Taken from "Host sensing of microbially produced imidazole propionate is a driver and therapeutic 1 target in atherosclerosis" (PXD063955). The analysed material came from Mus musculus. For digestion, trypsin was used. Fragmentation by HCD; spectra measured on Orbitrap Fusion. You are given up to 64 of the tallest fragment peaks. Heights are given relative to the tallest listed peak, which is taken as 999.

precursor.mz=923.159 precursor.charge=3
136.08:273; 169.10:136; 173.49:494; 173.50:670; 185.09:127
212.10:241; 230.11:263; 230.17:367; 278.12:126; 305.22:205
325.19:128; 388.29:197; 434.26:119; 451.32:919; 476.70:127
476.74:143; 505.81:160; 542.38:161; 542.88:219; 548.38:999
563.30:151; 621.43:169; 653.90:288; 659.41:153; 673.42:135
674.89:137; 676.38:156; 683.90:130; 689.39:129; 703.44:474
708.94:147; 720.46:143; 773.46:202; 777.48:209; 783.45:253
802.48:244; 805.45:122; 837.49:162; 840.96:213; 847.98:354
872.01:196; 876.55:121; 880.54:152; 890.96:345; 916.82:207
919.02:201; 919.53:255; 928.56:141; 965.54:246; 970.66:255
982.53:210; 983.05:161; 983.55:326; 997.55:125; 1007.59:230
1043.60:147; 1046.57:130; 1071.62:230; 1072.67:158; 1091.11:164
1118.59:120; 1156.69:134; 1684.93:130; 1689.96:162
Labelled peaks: y1 +K[+304.2071] = 451.32, y3 +GI = 621.43, y8²⁺ = 720.46, y11²⁺ +STD = 872.01, y12²⁺ +L = 928.56, y16²⁺ = 1071.62, b3 +GYG = 278.12, immonium Y = 136.08, tag ion = 305.22
Peptide call: GYGYGQGAGTLSTDK[+304.2071]GESLGIK[+304.2071] (0.90)
Chemical formula: C109[13C]14H197N27[15N]4O40
Bond coverage: 7 of 21
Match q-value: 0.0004
Precursor neutral mass: 2766.455 Da
Residues whose order the peaks leave open: G1-G3, Y4-Q6, G7-T10, S12-D14, K15-L19, G20-I21